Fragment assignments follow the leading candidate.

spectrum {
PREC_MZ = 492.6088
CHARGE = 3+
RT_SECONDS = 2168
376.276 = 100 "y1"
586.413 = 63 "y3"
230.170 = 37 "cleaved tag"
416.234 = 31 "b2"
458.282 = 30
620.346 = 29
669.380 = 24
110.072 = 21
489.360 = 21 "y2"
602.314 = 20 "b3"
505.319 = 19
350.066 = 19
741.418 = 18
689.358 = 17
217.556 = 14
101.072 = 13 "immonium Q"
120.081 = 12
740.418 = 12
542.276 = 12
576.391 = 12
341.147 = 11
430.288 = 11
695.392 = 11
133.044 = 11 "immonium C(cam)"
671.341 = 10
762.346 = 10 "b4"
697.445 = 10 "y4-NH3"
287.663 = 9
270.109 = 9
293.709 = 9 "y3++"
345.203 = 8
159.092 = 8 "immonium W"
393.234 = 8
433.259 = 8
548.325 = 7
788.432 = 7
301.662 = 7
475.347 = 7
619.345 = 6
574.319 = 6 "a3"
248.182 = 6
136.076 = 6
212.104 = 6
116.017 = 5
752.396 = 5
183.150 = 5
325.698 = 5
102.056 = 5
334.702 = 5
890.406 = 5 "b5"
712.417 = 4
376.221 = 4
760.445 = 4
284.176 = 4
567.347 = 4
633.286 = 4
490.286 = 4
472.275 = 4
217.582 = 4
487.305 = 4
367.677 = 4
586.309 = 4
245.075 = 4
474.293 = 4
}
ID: [TMT6plex]-ADWC[Carbamidomethyl]QPLK[TMT6plex] (confidence 0.99)
Mods: a TMT 6/10/11-plex tag on the N-terminus, carbamidomethylation on C4 and a TMT 6/10/11-plex tag on K8
Precursor error: +2.5 ppm
Share of listed intensity explained: 43%
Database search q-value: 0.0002
Protein's organism: Rattus norvegicus
Neutral mass: 1474.805 Da
Order not fixed by the main ion series: A1-D2

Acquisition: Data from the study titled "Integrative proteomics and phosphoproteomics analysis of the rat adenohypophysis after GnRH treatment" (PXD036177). Sample source (organism): Rattus norvegicus. Recorded for this sample: material: adenohypophysis; multiplexed conditions: negative control and GnRH (gonadorelin) treated. The digesting enzyme was trypsin. Recorded with HCD fragmentation (instrument: Q Exactive HF).